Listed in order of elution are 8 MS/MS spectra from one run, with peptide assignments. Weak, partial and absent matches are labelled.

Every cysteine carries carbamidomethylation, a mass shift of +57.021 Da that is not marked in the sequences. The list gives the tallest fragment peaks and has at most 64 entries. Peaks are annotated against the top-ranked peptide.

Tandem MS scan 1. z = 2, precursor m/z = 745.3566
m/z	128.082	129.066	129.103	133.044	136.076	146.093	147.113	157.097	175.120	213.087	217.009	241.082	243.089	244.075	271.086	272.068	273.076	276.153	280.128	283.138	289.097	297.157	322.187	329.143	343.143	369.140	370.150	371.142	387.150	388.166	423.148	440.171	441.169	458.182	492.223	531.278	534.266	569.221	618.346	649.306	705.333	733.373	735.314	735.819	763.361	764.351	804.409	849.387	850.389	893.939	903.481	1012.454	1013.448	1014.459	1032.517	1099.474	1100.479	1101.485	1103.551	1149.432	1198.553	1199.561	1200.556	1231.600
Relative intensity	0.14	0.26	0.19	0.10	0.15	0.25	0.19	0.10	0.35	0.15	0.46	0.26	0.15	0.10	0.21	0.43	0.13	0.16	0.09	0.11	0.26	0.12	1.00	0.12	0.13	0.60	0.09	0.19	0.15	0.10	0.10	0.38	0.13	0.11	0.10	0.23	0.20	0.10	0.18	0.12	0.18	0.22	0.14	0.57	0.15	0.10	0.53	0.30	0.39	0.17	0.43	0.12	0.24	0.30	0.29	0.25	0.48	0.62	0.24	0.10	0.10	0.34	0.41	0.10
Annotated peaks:
mz,ion
147.11,y(1) +K
276.15,y(2) +E
618.35,y(6)
733.37,y(7) +D
804.41,y(8) +A
903.48,y(9) +V
1032.52,y(10) +E
1103.55,y(11) +A
1231.60,y(12) +Q
387.15,b(3) +EEQ
458.18,b(4) +A
1101.49,b(11)
129.10,y(1)-H2O
241.08,b(2)-H2O
369.14,b(3)-H2O
440.17,b(4)-H2O
441.17,b(4)-NH3
569.22,b(5)-H2O
329.14,internal EQA
ID: EEQAEVADSAALEK, probability 99%

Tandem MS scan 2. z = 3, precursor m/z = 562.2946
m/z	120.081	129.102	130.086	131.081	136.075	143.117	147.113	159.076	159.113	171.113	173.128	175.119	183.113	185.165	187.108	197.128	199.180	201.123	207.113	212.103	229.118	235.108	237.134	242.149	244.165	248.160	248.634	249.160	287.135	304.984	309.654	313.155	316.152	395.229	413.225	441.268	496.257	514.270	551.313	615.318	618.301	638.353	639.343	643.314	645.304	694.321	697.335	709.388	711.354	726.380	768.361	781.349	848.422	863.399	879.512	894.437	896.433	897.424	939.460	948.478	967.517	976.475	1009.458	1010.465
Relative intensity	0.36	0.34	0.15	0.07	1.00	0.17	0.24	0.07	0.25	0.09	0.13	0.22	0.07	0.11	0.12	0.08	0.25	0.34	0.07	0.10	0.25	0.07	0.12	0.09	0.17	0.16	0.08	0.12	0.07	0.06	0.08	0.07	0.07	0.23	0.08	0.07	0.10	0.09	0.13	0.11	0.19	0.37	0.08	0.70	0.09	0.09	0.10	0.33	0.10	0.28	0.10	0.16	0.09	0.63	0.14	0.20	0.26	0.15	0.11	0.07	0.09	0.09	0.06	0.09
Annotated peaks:
mz,ion
147.11,y(1) +K
248.16,y(2) +T
395.23,y(3) +F
551.31,y(5) +GV
638.35,y(6) +S
709.39,y(7) +A
413.23,b(4)
207.11,b(4)^2
514.27,b(5) +T
643.31,b(6) +E
863.40,b(8) +YG
976.48,b(9) +L
129.10,y(1)-H2O
130.09,y(1)-NH3
496.26,b(5)-H2O
248.63,b(5)-H2O^2
313.16,b(6)-H2O^2
615.32,a(6)
131.08,internal AS-CO
143.12,internal GL-CO
159.08,internal AS
171.11,internal GL
242.15,internal GLA
287.14,internal NAT
120.08,imm F
136.08,imm Y
ID: RANATEYGLASGVFTK, probability 99%

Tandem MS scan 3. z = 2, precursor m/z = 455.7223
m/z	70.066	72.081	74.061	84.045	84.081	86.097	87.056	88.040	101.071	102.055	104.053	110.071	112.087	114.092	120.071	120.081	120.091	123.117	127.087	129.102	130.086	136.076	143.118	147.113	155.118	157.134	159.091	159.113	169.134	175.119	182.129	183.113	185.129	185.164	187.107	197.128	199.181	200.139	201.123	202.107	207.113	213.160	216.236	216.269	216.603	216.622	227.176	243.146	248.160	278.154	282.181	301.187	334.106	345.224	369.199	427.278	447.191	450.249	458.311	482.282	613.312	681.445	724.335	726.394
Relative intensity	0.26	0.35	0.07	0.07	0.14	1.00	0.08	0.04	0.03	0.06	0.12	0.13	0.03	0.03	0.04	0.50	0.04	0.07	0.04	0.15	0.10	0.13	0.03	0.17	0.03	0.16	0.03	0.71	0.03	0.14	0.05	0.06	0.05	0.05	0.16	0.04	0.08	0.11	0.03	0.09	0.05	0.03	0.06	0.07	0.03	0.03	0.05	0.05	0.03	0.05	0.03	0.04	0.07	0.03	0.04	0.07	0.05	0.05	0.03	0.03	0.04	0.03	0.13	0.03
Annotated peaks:
mz,ion
147.11,y(1) +K
278.15,y(2) +M
724.34,y(6)
187.11,b(2) +SV
129.10,y(1)-H2O
130.09,y(1)-NH3
159.11,a(2)
334.11,internal MSD
447.19,internal MSDL
72.08,imm V
84.08,imm K-NH3
86.10,imm L/I
88.04,imm D
104.05,imm M
ID: SVMSDLMK, probability 90%

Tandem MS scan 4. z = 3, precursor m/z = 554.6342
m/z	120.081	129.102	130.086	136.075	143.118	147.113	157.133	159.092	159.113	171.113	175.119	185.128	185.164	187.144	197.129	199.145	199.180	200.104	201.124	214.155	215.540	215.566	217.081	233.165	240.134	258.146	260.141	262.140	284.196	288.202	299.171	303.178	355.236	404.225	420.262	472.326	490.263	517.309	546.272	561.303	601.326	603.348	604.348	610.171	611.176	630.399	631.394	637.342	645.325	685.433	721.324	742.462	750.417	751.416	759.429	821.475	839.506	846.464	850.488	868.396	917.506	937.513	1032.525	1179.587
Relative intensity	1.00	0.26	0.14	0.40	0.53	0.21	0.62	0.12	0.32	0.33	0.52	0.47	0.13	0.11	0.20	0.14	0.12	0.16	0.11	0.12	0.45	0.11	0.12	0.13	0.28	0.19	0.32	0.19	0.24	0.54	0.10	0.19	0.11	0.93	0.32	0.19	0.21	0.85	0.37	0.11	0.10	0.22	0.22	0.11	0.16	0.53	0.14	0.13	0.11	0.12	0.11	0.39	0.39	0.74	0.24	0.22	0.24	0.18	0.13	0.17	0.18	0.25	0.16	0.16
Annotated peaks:
mz,ion
175.12,y(1) +R
303.18,y(2) +Q
404.23,y(3) +T
517.31,y(4) +I
630.40,y(5) +L
759.43,y(6) +E
846.46,y(7) +S
917.51,y(8) +A
1032.53,y(9) +D
1179.59,y(10) +F
185.13,b(2) +AI
284.20,b(3) +V
355.24,b(4) +A
645.33,y(11)-H2O^2
157.13,a(2)
299.17,internal VAQ
120.08,imm F
ID: AIVAQFDASELITQR, probability 99%
Probably co-isolated: GLSVFISDIR (2+, m/z 553.81): b(2) 171.11, b(3) 258.15, y(2) 288.20, y(4) 490.26, y(5) 603.35, y(6) 750.42

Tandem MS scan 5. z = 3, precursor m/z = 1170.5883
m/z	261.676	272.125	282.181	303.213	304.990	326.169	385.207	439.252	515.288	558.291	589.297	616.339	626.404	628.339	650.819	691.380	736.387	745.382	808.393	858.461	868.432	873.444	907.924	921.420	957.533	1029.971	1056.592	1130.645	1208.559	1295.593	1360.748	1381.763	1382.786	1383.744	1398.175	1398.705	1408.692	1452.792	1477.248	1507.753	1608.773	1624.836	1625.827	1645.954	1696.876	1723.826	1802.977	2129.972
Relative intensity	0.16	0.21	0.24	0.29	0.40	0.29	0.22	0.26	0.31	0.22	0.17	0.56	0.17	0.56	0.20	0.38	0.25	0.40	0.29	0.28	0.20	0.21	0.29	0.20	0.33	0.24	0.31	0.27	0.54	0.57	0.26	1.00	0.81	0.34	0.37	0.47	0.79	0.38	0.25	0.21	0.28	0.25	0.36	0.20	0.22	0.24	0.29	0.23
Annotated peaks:
mz,ion
303.21,y(2) +RK
515.29,y(4) +PD
616.34,y(5) +T
745.38,y(6) +E
858.46,y(7) +I
957.53,y(8) +V
1056.59,y(9) +V
1381.76,y(12) +PLD
691.38,y(12)^2
1452.79,y(13) +A
1624.84,y(15) +GD
282.18,b(3) +APL
558.29,b(5) +FE
1398.71,b(13)
907.92,b(17)^2
272.13,internal AEA
326.17,internal PLD
1625.83,y(15) isotope
ID: APLFESAPTHFTVDTAEAGDAPLDVVIETPDRK, probability 90%

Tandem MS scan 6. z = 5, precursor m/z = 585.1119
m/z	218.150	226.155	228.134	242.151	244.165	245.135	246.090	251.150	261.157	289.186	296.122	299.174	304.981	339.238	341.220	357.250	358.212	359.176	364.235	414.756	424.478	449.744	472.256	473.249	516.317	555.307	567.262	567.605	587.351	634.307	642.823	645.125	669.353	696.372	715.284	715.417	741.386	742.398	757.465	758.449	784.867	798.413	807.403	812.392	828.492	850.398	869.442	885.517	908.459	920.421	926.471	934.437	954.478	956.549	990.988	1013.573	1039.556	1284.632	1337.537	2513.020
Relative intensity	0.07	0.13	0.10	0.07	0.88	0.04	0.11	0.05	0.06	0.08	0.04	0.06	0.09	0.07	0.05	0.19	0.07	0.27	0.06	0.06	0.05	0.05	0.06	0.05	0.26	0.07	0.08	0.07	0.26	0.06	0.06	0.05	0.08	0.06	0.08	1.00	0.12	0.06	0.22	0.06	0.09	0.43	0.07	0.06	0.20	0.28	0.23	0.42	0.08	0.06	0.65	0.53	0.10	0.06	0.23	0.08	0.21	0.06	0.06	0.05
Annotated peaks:
mz,ion
218.15,y(2) +AK
289.19,y(3) +A
516.32,y(6) +GAV
587.35,y(7) +A
757.47,y(9) +GI
828.49,y(10) +A
414.76,y(10)^2
251.15,b(2) +LH
364.24,b(3) +I
934.44,b(8)
784.87,b(14)^2
850.40,b(15)^2 +M
567.26,b(15)^3
990.99,b(18)^2 +PAI
228.13,internal GAV
242.15,internal LAG
299.17,internal GIAG
ID: LHIHDTCGVNNLHGMPAILAGIAGAVAAK, probability 90%

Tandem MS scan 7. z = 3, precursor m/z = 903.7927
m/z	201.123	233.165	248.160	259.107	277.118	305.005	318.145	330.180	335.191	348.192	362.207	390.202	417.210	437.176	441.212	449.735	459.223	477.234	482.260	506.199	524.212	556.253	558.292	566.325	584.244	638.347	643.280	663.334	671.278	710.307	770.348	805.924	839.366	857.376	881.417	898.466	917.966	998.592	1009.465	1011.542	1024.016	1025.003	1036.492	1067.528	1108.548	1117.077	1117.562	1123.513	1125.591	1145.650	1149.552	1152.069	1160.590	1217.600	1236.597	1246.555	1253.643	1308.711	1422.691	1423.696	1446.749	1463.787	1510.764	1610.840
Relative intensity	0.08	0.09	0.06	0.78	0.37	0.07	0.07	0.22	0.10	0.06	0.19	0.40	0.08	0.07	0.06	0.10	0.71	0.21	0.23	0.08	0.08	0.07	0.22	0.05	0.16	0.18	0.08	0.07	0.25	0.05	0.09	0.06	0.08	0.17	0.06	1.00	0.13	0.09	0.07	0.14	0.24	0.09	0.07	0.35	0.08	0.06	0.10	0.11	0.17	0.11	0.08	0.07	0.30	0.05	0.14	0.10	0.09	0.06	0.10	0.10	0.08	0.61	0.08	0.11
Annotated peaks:
mz,ion
248.16,y(2) +TK
335.19,y(3) +S
482.26,y(4) +F
638.35,y(6) +GV
898.47,y(8) +PY
449.74,y(8)^2
1011.54,y(9) +L
1125.59,y(10) +N
1253.64,y(11) +Q
1463.79,y(13) +PI
1610.84,y(14) +F
805.92,y(14)^2
917.97,y(16)^2 +SH
1024.02,y(18)^2 +PD
1067.53,y(19)^2 +S
1117.08,y(20)^2 +V
1160.59,y(21)^2 +S
277.12,b(2) +[Acetyl]-SF
390.20,b(3) +I
477.23,b(4) +S
663.33,b(6) +VS
1246.56,b(11)
1036.49,b(18)^2
1108.55,y(10)-NH3
1446.75,y(13)-NH3
1152.07,y(21)-NH3^2
259.11,b(2)-H2O
459.22,b(4)-H2O
558.29,b(5)-H2O
362.21,a(3)
201.12,internal IS
318.15,internal PYG
330.18,internal FIS-H2O
348.19,internal FIS
417.21,internal PYGV
437.18,internal PDSH
566.33,internal PIQNL
584.24,internal PDSHF
ID: [Acetyl]-SFISVSPDSHFPIQNLPYGVFSTK, probability 99%

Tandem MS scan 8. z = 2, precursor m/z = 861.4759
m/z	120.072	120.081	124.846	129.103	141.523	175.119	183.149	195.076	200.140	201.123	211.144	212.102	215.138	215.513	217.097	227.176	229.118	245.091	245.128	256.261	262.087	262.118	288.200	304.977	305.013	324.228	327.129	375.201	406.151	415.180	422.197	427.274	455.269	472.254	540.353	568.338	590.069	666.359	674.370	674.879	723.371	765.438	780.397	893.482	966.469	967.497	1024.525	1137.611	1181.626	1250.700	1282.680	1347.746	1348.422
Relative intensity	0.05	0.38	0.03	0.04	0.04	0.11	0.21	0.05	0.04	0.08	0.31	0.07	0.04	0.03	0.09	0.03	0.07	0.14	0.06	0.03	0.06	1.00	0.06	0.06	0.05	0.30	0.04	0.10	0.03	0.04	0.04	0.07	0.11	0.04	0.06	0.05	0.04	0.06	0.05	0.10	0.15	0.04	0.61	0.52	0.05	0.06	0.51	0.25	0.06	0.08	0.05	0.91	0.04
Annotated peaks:
mz,ion
175.12,y(1) +R
288.20,y(2) +I
666.36,y(6)
723.37,y(7) +G
780.40,y(8) +G
893.48,y(9) +L
1024.53,y(10) +M
1137.61,y(11) +L
1250.70,y(12) +L
1347.75,y(13) +P
674.37,y(13)^2
262.12,b(2) +FN
375.20,b(3) +I
472.25,b(4) +P
245.09,b(2)-NH3
183.15,internal IP-CO
211.14,internal IP
215.14,internal TI
227.18,internal LL
324.23,internal IPL
455.27,internal PLLM
120.08,imm F
ID: FNIPLLMLGGGGYTIR, probability 75%; else FNLPLLMLGGGGYTIR, probability 20%
Leucine and isoleucine cannot be told apart here.

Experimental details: Protease used: trypsin. Tandem mass spectra were obtained on Q Exactive HF-X by means of HCD fragmentation.